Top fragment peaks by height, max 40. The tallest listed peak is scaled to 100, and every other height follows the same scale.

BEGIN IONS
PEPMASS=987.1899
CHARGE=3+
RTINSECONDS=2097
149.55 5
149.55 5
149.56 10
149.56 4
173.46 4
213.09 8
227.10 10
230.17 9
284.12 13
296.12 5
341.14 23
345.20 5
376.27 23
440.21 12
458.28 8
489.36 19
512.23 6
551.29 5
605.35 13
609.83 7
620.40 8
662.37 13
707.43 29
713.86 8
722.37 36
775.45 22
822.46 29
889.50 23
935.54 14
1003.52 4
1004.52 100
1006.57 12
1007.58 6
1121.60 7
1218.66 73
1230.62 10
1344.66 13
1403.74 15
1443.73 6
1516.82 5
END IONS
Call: [+229.1629]-DIFGLNDPENVLGQPDALDSMLK[+229.1629]
Certainty: 0.99
Next best: none close
Mods: a TMT 6/10/11-plex tag on the N-terminus and a TMT 6/10/11-plex tag on K23 | Calculated mass: 2958.5414 Da | Cleavages seen: 20 of 22 | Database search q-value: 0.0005 | Protein: Uncharacterized protein (CTHT_0018540, G0S2U7) | Residues: 51-73 | Taxon: Chaetomium thermophilum | Observed mass: 2958.548 Da
Marked peaks: 376.27 = y1, 489.36 = y2, 620.40 = y3, 707.43 = y4, 822.46 = y5, 935.54 = y6, 1006.57 = y7, 1121.60 = y8, 1218.66 = y9, 609.83 = y9++, 1403.74 = y11, 1516.82 = y12, 345.20 = b1, 458.28 = b2, 605.35 = b3, 662.37 = b4, 775.45 = b5, 889.50 = b6, 1004.52 = b7, 1230.62 = b9, 1344.66 = b10, 1443.73 = b11, 213.09 = internal-DP, 227.10 = internal-PE, 284.12 = internal-PDA, 341.14 = internal-PEN, 440.21 = internal-LNDP, 512.23 = internal-PDALD, 230.17 = intact tag

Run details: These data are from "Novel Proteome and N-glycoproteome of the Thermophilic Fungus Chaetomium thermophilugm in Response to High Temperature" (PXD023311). Organism(s): Thermochaetoides thermophila. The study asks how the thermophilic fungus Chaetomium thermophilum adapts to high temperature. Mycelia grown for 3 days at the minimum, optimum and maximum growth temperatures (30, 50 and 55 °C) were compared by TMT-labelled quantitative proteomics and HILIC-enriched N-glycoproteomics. Conditions of this sample: strain: CGMCC 3.17990; material: mycelium; medium: CCM medium; time: 3 days growth; temperature: 30, 50 and 55 °C mixed in one TMT set; fraction: 16. Peptides were generated by digestion with trypsin. Fragmentation by HCD; spectra measured on Q Exactive Plus.